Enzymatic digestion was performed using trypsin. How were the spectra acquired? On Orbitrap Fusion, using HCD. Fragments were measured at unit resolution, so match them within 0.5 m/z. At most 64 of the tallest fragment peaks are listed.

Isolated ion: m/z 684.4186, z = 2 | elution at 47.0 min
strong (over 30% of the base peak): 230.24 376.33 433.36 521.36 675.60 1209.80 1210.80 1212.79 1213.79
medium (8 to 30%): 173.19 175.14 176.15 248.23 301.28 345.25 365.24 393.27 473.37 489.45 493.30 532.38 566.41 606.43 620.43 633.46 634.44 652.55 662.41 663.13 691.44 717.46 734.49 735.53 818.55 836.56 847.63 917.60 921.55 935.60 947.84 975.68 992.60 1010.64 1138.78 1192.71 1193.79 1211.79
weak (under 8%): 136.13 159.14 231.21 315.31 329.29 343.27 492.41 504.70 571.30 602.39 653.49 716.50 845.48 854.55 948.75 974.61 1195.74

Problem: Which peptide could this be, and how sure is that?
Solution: [TMT6plex]-YQLTTVGK[TMT6plex] (prob. 0.99)

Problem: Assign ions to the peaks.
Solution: 376.33 y1, 433.36 y2, 532.38 y3, 633.46 y4, 734.49 y5, 847.63 y6, 975.68 y7, 393.27 b1, 521.36 b2, 634.44 b3, 735.53 b4, 836.56 b5, 935.60 b6, 992.60 b7, 716.50 y5-H2O, 818.55 b5-H2O, 917.60 b6-H2O, 974.61 b7-H2O, 365.24 a1, 493.30 a2, 606.43 a3, 717.46 b4-H2O or y5-NH3, 675.60 precursor-H2O(2+), 136.13 immonium Y

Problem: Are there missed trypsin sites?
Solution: No, none.

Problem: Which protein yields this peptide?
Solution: Coatomer subunit alpha (COPA, P53621), residues 1014 to 1021.

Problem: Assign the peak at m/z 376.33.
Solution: m/z 376.33 is due to y1, that is, the last residue (K), charge 1+.

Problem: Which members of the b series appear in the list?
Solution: b1, b2, b3, b4, b5, b6 and b7.